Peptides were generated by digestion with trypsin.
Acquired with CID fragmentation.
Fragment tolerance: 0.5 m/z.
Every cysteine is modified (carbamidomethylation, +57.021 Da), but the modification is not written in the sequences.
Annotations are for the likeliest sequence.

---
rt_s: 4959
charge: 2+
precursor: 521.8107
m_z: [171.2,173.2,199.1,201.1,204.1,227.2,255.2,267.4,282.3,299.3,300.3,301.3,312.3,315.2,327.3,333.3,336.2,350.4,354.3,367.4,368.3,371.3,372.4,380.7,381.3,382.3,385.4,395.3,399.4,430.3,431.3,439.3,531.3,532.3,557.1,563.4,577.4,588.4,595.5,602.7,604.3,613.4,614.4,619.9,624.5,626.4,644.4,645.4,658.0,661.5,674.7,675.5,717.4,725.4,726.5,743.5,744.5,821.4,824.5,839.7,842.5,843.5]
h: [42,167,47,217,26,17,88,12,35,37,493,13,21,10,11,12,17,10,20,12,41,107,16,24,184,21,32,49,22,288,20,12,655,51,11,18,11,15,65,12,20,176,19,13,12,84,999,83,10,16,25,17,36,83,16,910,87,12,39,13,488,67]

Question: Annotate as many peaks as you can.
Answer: 204.1 y2+ +GK, 430.3 y4+ +PE, 531.3 y5+ +T, 644.4 y6+ +L, 743.5 y7+ +V, 842.5 y8+ +V, 201.1 b2+ +SL, 300.3 b3+ +V, 399.4 b4+ +V, 613.4 b6+ +LT, 626.4 y6-H2O+, 725.4 y7-H2O+, 824.5 y8-H2O+, 282.3 b3-H2O+, 381.3 b4-H2O+, 595.5 b6-H2O+, 173.2 a2+, 371.3 a4+, 382.3 b4-H2O+ isotope, 431.3 y4+ isotope, 532.3 y5+ isotope, 614.4 b6+ isotope, 645.4 y6+ isotope, 726.5 y7-H2O+ isotope, 744.5 y7+ isotope, 843.5 y8+ isotope

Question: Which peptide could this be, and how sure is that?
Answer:
#1 SLVVLTPEGK [0.99]

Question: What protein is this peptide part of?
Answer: ABC transporter substrate-binding protein (AZI86_12775, A0A150WIT0, Bdellovibrio bacteriovorus), residues 61 to 70; it is shared, with other genes numbering 1.

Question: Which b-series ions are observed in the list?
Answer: b2, b3, b4 and b6.

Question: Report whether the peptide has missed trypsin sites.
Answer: There are none.

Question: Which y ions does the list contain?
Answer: y2, y4, y5, y6, y7 and y8.